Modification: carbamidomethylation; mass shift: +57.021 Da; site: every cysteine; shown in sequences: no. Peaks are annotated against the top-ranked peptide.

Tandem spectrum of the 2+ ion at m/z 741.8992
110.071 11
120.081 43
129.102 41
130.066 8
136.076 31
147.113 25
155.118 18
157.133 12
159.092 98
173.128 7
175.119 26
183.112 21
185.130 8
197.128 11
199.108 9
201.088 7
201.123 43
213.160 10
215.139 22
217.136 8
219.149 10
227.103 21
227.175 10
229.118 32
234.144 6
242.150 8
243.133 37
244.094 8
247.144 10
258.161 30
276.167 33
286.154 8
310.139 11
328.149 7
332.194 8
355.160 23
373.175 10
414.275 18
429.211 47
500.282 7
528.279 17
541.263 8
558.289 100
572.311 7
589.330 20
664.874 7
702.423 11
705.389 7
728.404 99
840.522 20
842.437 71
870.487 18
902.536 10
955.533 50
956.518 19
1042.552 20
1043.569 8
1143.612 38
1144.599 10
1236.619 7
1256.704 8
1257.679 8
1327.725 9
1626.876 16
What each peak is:
  147.113 y1
  332.194 y3
  558.289 y5
  842.437 y8
  955.533 y9
  243.133 b2
  429.211 b3
  528.279 b4
  129.102 y1-H2O
  541.263 y5-NH3
  215.139 a2
  159.092 immonium W
Peptide candidates:
1) LEWVLGNIPEANK (confidence 99%)
Molecular formula: C68H107N17O20
Share of listed intensity explained: 38%
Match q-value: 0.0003
From protein: Pre-mRNA-processing factor 6 (NEMVEDRAFT_v1g130381, A7SSX5)
Location: 676-688
Protein's organism: Nematostella vectensis
Order taken from the database: L1-E2, G6-I8, P9-E10, A11-N12

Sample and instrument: Organism of origin: Nematostella vectensis. Cleaved with trypsin. Acquisition instrument: Q Exactive. Processing: isotope clusters collapsed and converted to charge 1; other peaks left as measured.